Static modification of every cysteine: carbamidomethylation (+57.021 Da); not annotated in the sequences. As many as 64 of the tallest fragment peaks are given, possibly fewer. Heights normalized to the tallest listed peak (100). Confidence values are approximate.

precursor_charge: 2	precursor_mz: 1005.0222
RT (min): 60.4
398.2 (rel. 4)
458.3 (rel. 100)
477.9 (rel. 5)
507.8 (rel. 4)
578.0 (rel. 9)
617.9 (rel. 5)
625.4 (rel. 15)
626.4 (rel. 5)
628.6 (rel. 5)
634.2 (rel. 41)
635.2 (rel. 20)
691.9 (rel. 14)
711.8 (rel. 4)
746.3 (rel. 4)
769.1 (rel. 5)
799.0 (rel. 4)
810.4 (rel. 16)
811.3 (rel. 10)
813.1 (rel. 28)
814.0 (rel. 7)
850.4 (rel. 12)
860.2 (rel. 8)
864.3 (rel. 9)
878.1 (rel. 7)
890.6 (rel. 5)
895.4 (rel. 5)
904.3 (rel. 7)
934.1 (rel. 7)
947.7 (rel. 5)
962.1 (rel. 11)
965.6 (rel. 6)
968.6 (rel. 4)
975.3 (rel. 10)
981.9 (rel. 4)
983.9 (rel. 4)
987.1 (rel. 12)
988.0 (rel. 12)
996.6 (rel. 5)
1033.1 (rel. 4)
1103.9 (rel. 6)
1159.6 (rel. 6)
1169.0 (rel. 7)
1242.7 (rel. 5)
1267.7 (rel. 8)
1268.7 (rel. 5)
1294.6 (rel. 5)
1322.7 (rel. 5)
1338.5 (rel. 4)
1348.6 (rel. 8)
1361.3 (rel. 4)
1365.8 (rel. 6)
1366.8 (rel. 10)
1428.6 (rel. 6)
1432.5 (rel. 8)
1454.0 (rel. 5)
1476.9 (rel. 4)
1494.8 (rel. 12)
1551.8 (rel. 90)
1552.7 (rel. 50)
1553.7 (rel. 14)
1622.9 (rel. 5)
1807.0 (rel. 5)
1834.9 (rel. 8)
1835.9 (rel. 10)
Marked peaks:
ion	m/z
y4	458.3
y7	850.4
y10	1267.7
y10(2+)	634.2
y11(2+)	691.9
y13(2+)	813.1
b10	1159.6
b11	1322.7
b13	1551.8
b14	1622.9
b16	1834.9
y10-H2O(2+)	625.4
y12-NH3	1494.8
a11	1294.6
y10 M+1	1268.7
b13 M+1	1552.7
b16 M+1	1835.9
ID: ALAELEDNFRYNDAVIR (prob. 99%)
Modified residues: none | Chemical formula: C88H137N25O29 | Calculated mass: 2008.0014 Da | Precursor error: +14.2 ppm | Share of listed intensity explained: 56%

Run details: Cells washed in phosphate buffer, sonicated, proteins precipitated with 2D Clean-Up kit, resuspended in urea buffer; label-free LC-MS/MS on Orbitrap Fusion. The protease used was trypsin. Mass spectrometer: Orbitrap Fusion. Fragmentation method: CID. Fragment tolerance: 0.5 m/z.